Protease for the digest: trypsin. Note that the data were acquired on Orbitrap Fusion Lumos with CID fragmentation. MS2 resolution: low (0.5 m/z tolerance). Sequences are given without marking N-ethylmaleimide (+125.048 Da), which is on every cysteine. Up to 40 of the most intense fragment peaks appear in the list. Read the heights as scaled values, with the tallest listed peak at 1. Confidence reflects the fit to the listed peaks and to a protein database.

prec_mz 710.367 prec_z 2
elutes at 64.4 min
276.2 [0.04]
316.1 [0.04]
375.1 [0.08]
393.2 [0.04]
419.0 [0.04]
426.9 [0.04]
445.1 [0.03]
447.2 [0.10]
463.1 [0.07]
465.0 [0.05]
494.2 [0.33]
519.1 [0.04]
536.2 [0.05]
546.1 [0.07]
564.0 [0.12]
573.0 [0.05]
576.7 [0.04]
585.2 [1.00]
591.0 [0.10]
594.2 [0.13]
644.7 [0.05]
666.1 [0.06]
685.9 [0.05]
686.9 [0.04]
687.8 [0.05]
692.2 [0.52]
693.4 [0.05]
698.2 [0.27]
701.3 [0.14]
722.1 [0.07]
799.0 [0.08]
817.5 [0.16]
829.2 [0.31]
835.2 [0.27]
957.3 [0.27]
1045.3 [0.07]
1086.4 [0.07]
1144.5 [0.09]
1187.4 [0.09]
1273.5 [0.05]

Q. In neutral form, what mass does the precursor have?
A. From (m/z − 1.00728) × 2 we get 1418.719 Da.

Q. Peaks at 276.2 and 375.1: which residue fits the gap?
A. A residue mass of 99.1, that of valine (V), matches the observed gap of 98.9.

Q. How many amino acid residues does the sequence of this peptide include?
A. 12 residues.

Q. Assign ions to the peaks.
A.
276.2: y2 +EK
375.1: y3 +V
585.2: y5 +PI
698.2: y6 +L
829.2: y7 +M
957.3: y8 +Q
1086.4: y9 +E
1187.4: y10 +T
594.2: y10^2
644.7: y11^2 +T
463.1: b4
591.0: b5 +Q
722.1: b6 +M
835.2: b7 +L
1045.3: b9 +PI
1144.5: b10 +V
1273.5: b11 +E
316.1: b3-18
445.1: b4-18
573.0: b5-18
701.3: prec-18^2

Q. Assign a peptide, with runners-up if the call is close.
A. MTTEQMLPIVEK, 99%

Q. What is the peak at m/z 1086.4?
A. Assignment for m/z 1086.4: y9, i.e. the last 9 residues (EQMLPIVEK), charge 1+.